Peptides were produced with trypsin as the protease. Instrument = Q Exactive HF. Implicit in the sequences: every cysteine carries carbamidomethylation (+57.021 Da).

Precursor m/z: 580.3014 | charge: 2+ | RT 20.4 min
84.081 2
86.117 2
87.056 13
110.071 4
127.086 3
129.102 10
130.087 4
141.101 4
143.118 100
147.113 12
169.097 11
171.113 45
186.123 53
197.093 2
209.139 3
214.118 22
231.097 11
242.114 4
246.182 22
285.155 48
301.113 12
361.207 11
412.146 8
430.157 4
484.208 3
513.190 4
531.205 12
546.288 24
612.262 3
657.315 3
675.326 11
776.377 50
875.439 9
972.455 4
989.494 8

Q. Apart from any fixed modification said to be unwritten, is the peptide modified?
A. No reportable modification.

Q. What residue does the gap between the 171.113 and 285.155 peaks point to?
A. Difference 114.042, in line with asparagine (N) (residue mass 114.043).

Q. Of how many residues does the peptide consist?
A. A total of 11 residues.

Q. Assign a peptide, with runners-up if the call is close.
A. AVNVSEGQEVK [almost certain]

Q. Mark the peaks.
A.
143.12 a2
186.12 VN-CO internal
776.38 y7
285.16 b3
171.11 b2
246.18 y2
214.12 VN internal
87.06 Imm-N
147.11 y1
129.10 y1-H2O
875.44 y8
989.49 y9
972.46 y9-NH3
130.09 y1-NH3
657.32 b7
84.08 Imm-K-NH3

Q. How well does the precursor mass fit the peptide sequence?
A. That is an error of +0.2 ppm, since the calculated m/z is 580.3013.

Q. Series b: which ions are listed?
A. b2, b3 and b7.

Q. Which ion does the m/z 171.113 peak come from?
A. At m/z 171.113 the ion is b2, which denotes the first 2 residues (AV), charge 1+.